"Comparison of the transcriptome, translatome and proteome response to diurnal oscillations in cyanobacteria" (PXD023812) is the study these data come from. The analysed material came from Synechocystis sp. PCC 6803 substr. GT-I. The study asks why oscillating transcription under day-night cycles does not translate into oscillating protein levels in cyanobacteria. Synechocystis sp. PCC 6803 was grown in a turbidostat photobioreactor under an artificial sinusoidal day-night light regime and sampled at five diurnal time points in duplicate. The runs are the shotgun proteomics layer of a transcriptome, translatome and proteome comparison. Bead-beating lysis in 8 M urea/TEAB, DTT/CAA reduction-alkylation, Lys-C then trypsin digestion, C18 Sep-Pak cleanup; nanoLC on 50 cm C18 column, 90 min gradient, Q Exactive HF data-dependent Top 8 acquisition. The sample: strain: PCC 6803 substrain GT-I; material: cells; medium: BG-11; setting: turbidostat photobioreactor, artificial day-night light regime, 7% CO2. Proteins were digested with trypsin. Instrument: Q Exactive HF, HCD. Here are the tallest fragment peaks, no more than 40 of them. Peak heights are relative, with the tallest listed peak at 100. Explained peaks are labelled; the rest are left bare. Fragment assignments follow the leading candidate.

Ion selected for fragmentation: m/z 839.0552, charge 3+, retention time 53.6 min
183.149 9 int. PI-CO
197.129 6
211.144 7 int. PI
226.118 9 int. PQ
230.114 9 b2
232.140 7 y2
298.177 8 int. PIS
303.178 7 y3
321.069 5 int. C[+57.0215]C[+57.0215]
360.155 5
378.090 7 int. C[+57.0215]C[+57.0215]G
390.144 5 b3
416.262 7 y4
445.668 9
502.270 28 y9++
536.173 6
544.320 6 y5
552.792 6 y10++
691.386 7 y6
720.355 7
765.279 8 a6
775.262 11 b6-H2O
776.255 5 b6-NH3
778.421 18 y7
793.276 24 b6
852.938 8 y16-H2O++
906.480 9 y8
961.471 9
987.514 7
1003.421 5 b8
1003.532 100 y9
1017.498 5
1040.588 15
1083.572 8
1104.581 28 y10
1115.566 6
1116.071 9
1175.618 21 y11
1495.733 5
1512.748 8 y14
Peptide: TQC[+57.0215]C[+57.0215]GWPISSYATPQSFQLAGR (confident, 99%)
Mass error: +0.7 ppm | Explained intensity: 80% | Bonds covered: 14 of 21 | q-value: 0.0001 | Protein match: Heterodisulfide reductase subunit B (hdrB, Q55771) | Observed mass: 2514.144 Da | Residues the ladder does not order: T1-Q2, C4-W6, P7-I8, S9-Y11, G21-R22